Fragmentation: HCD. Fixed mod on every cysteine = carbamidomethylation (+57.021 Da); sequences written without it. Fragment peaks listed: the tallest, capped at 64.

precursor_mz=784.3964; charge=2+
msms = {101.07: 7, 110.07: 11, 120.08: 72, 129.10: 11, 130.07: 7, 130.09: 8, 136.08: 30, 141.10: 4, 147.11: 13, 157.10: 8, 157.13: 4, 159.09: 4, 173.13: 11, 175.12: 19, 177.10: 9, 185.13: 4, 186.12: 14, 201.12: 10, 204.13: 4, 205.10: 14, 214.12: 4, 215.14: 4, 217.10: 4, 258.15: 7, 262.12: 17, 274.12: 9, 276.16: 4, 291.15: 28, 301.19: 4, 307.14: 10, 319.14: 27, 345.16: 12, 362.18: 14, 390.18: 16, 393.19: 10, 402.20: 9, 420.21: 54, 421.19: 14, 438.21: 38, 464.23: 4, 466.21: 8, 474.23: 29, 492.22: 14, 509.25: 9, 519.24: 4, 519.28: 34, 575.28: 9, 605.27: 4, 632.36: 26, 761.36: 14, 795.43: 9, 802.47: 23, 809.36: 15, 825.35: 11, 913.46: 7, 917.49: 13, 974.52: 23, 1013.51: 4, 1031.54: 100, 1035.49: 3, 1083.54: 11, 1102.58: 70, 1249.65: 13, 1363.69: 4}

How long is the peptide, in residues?
17 residues long.

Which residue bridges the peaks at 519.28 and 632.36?
Peak-to-peak difference 113.08; matches leucine or isoleucine (L/I), residue mass 113.08.

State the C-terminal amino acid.
K (lysine).

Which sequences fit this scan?
  FGGGFAGGDGLLVGSEK	very strong

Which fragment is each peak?
1031.54 = y11, 120.08 = F immonium, 1102.58 = y12, 420.21 = y4, 438.21 = a5, 519.28 = y5, 291.15 = a4, 319.14 = b4, 632.36 = y6, 802.47 = y8, 974.52 = y10, 262.12 = b3, 205.10 = b2, 917.49 = y9, 1249.65 = y13, 147.11 = y1, 129.10 = y1-H2O, 177.10 = a2, 402.20 = y4-H2O, 130.09 = y1-NH3, 466.21 = b5, 157.10 = int(VG), 258.15 = y2-H2O, 276.16 = y2, 519.24 = b6-H2O, 1363.69 = y15

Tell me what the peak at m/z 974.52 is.
The ion y10 gives the peak at m/z 974.52; it corresponds to the last 10 residues (GDGLLVGSEK), charge 1+.

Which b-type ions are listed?
b2, b3, b4 and b5.